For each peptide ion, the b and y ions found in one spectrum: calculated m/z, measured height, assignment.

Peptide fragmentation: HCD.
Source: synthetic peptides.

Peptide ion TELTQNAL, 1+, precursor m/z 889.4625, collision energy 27
203.139	6	y2+
231.098	69	b2+
317.182	21	y3+
344.182	45	b3+
445.241	67	y4+
546.288	32	y5+
573.288	30	b5+
659.372	13	y6+
687.331	36	b6+
758.368	100	b7+

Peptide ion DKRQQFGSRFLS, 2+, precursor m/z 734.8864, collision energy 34
106.050	4	y1+
219.134	4	y2+
244.129	3	b2+
400.230	4	b3+
528.289	3	b4+
535.275	3	y9++
552.289	9	b9++
613.325	3	y10++
625.823	4	b10++
656.347	2	b5+
666.357	4	y6+
677.373	100	y11++
682.365	9	b11++
813.425	5	y7+
941.484	5	y8+
1069.542	7	y9+

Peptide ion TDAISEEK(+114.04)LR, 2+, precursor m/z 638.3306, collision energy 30
175.119	6	y1+
217.082	41	b2+
288.119	75	b3+
401.203	6	b4+
438.233	4	y6++
488.235	1	b5+
494.775	3	y7++
587.807	1	y9++
659.383	13	y4+
788.426	18	y5+
875.458	100	y6+
988.542	17	y7+
1059.579	10	y8+

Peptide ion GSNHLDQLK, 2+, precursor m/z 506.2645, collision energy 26
145.061	12	b2+
147.113	95	y1+
260.197	38	y2+
376.670	12	b7++
377.216	80	y6++
388.255	34	y3+
396.163	38	b4+
433.212	5	b8++
434.238	89	y7++
477.754	30	y8++
503.282	58	y4+
509.247	41	b5+
616.366	100	y5+
624.274	65	b6+
752.332	78	b7+
865.416	83	b8+
867.468	11	y7+

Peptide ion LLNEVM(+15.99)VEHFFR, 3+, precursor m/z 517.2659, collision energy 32
175.119	25	y1+
227.175	63	b2+
303.661	8	y4++
322.187	30	y2+
341.218	8	b3+
368.182	3	y5++
417.716	9	y6++
469.256	46	y3+
470.261	12	b4+
491.234	51	y7++
540.768	76	y8++
541.271	35	b9++
605.290	28	y9++
606.315	82	y4+
662.311	100	y10++
718.853	30	y11++
735.357	77	y5+
834.426	72	y6+
981.461	59	y7+
1080.530	25	y8+
1081.535	12	b9+
1209.572	5	y9+

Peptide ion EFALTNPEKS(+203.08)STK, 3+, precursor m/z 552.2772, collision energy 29
147.113	35	y1+
248.160	24	y2+
277.118	100	b2+
335.193	8	y3+
348.155	93	b3+
461.239	9	b4+
490.251	21	y7++
547.272	8	y8++
562.287	6	b5+
597.796	76	y9++
654.338	58	y10++
689.857	58	y11++
979.494	9	y7+

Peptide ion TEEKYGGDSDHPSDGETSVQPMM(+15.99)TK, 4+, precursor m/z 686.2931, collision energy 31
147.113	3	y1+
231.098	16	b2+
248.160	6	y2+
312.148	16	y5++
360.140	9	b3+
395.196	10	y3+
488.235	4	b4+
525.878	1	b15+++
526.236	9	y4+
568.892	6	b16+++
602.575	1	b17+++
610.247	3	b11++
623.289	100	y5+
651.298	8	b5+
702.289	3	b13++
708.320	2	b6+
751.348	12	y6+
759.803	11	b14++
788.313	15	b15++
832.337	2	b23+++
850.416	5	y7+
852.835	30	b16++
880.368	3	b8+
903.358	8	b17++
937.448	3	y8+
946.874	13	b18++
996.409	4	b19++
1082.427	4	b10+
1219.486	9	b11+

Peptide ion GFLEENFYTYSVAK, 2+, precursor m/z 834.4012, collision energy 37
147.113	33	y1+
205.097	100	b2+
218.150	72	y2+
317.218	27	y3+
318.181	33	b3+
404.250	61	y4+
447.224	6	b4+
567.314	43	y5+
668.361	44	y6+
831.425	41	y7+
978.493	17	y8+
1092.536	11	y9+
1221.579	11	y10+
1350.621	9	y11+
1351.584	5	b11+

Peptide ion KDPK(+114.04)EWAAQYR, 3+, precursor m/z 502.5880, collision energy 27
175.119	7	y1+
233.624	1	y3++
244.129	14	b2+
269.143	4	y4++
292.164	3	b4++
304.661	2	y5++
338.182	11	y2+
341.182	3	b3+
356.685	4	b5++
397.701	7	y6++
449.725	14	b6++
466.241	30	y3+
485.243	23	b7++
520.762	5	b8++
537.278	100	y4+
583.320	7	b4+
608.315	87	y5+
631.817	29	y9++
689.331	3	y10++
712.362	23	b5+
794.394	26	y6+
898.442	7	b6+
923.437	7	y7+
969.479	5	b7+

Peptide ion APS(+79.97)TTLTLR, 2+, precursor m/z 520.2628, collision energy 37
169.097	54	b2+
175.119	69	y1+
288.203	23	y2+
302.195	3	y5++
336.096	8	b3+
389.251	93	y3+
484.744	51	y8++
502.335	77	y4+
603.382	82	y5+
704.430	100	y6+
871.428	26	y7+

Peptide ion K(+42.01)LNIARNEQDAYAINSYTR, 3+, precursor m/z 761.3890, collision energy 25
175.119	2	y1+
276.167	3	y2+
284.197	18	b2+
377.198	1	y6++
398.240	11	b3+
412.717	2	y7++
426.756	2	b7++
439.230	5	y3+
491.277	8	b8++
494.248	7	y8++
511.324	9	b4+
526.262	12	y4+
555.307	15	b9++
582.361	2	b5+
612.820	67	b10++
640.305	50	y5+
648.339	70	b11++
729.870	25	b12++
738.462	3	b6+
753.389	51	y6+
765.389	29	b13++
821.931	4	b14++
824.426	69	y7+
850.903	8	y14++
852.505	1	b7+
886.422	34	y15++
922.469	5	b16++
942.964	18	y16++
981.548	8	b8+
987.489	49	y8+
999.985	100	y17++
1054.524	2	b18++
1056.527	14	y18++
1058.526	15	y9+
1109.606	5	b9+
1173.553	18	y10+
1224.633	6	b10+
1295.670	15	b11+
1301.612	4	y11+
1458.734	3	b12+
1529.771	3	b13+

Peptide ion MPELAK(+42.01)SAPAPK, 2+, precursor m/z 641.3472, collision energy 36
147.113	13	y1+
229.101	9	b2+
244.166	100	y2+
315.203	7	y3+
358.143	38	b3+
412.255	61	y4+
471.227	7	b4+
483.293	15	y5+
542.264	3	b5+
570.325	29	y6+
575.827	21	y11++
740.430	30	y7+
811.467	45	y8+
924.551	31	y9+
1053.594	25	y10+
1150.647	14	y11+

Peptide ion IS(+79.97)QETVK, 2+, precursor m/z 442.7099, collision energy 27
147.113	79	y1+
246.181	32	y2+
281.090	19	b2+
347.229	40	y3+
476.271	36	y4+
604.330	41	y5+
771.328	100	y6+

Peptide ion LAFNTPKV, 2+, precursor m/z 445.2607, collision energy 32
118.086	31	y1+
185.128	37	b2+
246.181	18	y2+
343.234	100	y3+
444.282	20	y4+
558.325	23	y5+
705.393	69	y6+
776.430	69	y7+